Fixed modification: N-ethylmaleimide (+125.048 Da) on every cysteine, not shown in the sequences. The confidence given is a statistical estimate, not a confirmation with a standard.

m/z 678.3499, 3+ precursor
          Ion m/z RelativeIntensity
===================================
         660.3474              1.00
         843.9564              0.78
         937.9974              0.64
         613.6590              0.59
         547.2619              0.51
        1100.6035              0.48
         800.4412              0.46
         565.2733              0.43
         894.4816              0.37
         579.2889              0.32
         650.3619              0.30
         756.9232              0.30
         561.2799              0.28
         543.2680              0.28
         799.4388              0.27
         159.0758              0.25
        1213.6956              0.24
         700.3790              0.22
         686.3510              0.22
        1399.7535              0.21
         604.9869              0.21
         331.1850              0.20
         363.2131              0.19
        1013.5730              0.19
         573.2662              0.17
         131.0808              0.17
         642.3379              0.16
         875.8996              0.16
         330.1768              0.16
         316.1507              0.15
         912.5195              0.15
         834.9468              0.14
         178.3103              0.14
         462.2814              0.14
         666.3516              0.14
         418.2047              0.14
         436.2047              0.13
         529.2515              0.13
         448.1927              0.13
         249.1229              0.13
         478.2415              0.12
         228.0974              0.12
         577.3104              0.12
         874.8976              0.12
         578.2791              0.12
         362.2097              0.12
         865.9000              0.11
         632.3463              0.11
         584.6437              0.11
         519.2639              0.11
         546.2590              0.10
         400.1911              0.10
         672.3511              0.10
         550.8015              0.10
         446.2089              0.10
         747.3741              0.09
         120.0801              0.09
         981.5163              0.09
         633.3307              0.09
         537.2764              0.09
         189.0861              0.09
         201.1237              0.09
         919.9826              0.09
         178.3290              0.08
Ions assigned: [(436.2047, "y4"), (573.2662, "y5"), (686.3510, "y6"), (799.4388, "y7"), (912.5195, "y8"), (1013.5730, "y9"), (1100.6035, "y10"), (550.8015, "y10^2+"), (1213.6956, "y11"), (1399.7535, "y13"), (700.3790, "y13^2+"), (756.9232, "y14^2+"), (800.4412, "y15^2+"), (843.9564, "y16^2+"), (894.4816, "y17^2+"), (937.9974, "y18^2+"), (981.5163, "y19^2+"), (159.0758, "b2"), (834.9468, "y16-H2O^2+"), (228.0974, "b3-H2O"), (131.0808, "a2"), (672.3511, "prec-H2O^3+"), (201.1237, "SI internal"), (316.1507, "SID internal")]
Top candidate: ASSTSSIDALSTLILHSSDK
ID confidence: near certain, 99%
Other possibilities: none found
Calculated monoisotopic mass: 2032.0324 Da | Precursor mass error: -2.2 ppm | Intensity explained: 44% | Backbone bonds with an ion: 15 of 19 | Residues whose order the peaks leave open: D8-A9, S17-K20

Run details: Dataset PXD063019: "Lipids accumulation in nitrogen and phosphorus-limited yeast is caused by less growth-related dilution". Species in the dataset: Yarrowia lipolytica and Rhodotorula toruloides. The enzyme used for digestion was trypsin. Fragmentation technique: HCD.